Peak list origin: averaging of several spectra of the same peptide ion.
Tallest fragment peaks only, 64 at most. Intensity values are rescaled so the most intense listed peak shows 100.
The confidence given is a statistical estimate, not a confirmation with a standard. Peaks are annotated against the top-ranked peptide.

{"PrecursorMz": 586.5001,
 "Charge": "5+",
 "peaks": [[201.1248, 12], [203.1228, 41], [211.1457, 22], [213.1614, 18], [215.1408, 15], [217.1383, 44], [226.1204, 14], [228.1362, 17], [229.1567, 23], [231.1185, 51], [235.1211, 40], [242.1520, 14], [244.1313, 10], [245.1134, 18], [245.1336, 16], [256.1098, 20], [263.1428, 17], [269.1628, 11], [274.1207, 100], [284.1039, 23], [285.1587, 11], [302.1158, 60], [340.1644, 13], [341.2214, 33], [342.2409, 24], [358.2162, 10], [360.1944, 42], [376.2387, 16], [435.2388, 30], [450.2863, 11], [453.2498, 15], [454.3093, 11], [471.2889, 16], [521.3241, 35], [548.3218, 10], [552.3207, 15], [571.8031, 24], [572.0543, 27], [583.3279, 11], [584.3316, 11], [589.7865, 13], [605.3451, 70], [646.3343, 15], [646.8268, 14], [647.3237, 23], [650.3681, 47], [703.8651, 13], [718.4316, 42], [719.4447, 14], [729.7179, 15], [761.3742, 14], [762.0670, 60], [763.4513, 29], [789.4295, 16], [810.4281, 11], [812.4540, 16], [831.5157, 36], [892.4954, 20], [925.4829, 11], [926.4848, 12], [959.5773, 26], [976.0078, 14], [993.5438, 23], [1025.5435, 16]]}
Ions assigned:
274.1207	a2
284.1039	b2-18
302.1158	b2
435.2388	PHVT internal
450.2863	y3
521.3241	y4
650.3681	y5
729.7179	y18^3
762.0670	y19^3
763.4513	y6
892.4954	y7
925.4829	y15^2
976.0078	y16^2
993.5438	y8
1025.5435	y17^2
Likeliest peptide: N[Deamidated]WVMIPHVTHFDKTDITELEAFRK - confident, 99%
Bonds covered: 12 of 23 | Protein match: Dihydrolipoyllysine-residue acetyltransferase component of pyruvate dehydrogenase complex (aceF, P06959) | Order not shown by the fragments: N1-W2, V3-I5, H10-I16, F22-K24

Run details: The biological material was derived from Escherichia coli. MS2 fragmentation method: HCD.